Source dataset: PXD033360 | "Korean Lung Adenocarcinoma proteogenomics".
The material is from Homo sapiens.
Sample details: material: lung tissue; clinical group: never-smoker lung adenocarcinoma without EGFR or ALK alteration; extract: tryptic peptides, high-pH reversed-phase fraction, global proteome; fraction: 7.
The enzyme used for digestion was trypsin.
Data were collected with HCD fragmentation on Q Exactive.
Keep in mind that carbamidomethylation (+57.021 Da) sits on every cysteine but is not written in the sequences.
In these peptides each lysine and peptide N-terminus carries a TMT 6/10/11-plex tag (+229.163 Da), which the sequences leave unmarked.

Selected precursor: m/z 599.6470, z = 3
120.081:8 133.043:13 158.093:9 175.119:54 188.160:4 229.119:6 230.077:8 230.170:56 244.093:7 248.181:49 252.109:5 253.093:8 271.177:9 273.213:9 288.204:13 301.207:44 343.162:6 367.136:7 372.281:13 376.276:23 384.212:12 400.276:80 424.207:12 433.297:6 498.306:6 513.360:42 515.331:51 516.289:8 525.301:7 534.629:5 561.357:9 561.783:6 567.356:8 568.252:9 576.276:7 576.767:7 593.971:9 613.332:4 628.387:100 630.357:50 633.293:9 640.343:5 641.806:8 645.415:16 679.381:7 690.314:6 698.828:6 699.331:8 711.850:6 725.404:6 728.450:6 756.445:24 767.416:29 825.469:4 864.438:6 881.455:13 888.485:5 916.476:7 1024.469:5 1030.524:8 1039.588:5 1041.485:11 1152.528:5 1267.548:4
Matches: {"AVIDQCNHDNILR": "99%"}
Mods: only the fixed ones; Elemental formula: C72[13C]4H126N23[15N]O24S; Share of listed intensity explained: 80%; Bonds covered: 12 of 12; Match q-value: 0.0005; Source protein: Integrin alpha-2 (ITGA2, P17301); Position in protein: 294-306; Taxon: Homo sapiens; Order not shown by the fragments: none
Annotation: 175.119 y1 | 288.204 y2 | 515.331 y4 | 630.357 y5 | 767.416 y6 | 384.212 y6^2+ | 881.455 y7 | 1041.485 y8 | 699.331 y11^2+ | 301.207 b1 | 400.276 b2 | 513.360 b3 | 628.387 b4 | 756.445 b5 | 916.476 b6 | 1030.524 b7 | 641.806 b9^2+ | 698.828 b10^2+ | 158.093 y1-NH3 | 271.177 y2-NH3 | 498.306 y4-NH3 | 613.332 y5-NH3 | 864.438 y7-NH3 | 1024.469 y8-NH3 | 1152.528 y9-NH3 | 576.276 y9-H2O^2+ | 576.767 y9-NH3^2+ | 1267.548 y10-NH3 | 633.293 b9-NH3^2+ | 690.314 b10-NH3^2+ | 273.213 a1 | 372.281 a2 | 728.450 a5 | 888.485 a6 | 593.971 precursor-NH3^3+ | 229.119 int. ID | 230.077 int. DN | 244.093 int. DQ | 252.109 int. NH | 253.093 int. HD | 343.162 int. DNI | 367.136 int. NHD | 133.043 Imm-C(cam) | 230.170 cleaved tag